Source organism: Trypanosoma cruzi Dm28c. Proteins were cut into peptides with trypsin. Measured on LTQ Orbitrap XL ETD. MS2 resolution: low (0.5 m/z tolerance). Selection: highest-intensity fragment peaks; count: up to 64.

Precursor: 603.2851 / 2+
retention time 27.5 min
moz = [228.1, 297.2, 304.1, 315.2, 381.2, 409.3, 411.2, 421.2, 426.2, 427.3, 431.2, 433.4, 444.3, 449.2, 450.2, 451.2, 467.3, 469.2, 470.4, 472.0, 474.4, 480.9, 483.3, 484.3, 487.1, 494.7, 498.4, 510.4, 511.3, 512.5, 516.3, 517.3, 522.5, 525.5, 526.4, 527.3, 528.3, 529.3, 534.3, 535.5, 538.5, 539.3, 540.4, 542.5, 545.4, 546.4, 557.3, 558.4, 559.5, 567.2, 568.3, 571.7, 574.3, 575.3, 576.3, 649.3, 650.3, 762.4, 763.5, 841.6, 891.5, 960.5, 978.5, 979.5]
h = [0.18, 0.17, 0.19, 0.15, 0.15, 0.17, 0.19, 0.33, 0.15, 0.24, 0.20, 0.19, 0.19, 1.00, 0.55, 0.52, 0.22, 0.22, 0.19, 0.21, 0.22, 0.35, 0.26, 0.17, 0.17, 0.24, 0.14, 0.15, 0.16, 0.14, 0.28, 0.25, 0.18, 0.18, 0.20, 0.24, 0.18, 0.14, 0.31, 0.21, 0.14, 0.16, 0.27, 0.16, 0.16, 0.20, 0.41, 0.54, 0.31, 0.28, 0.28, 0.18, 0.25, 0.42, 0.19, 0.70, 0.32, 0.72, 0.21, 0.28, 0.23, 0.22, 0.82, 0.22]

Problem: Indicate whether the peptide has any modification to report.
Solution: No, there is none to report.

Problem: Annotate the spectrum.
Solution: {"304.1": "y2 +ER", "433.4": "y3 +E", "534.3": "y4 +T", "649.3": "y5 +D", "762.4": "y6 +L", "891.5": "y7 +E", "978.5": "y8 +S", "228.1": "b2 +LN", "315.2": "b3 +S", "444.3": "b4 +E", "557.3": "b5 +L", "960.5": "y8-H2O", "297.2": "b3-H2O", "426.2": "b4-H2O", "427.3": "b4-NH3", "539.3": "b5-H2O", "540.4": "b5-NH3", "650.3": "y5 M+1", "763.5": "y6 M+1", "979.5": "y8 M+1"}

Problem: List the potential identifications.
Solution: LNSELDTEER, confident, 99%

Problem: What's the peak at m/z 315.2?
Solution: Peak m/z 315.2 -> b3: the first 3 residues (LNS), charge 1+.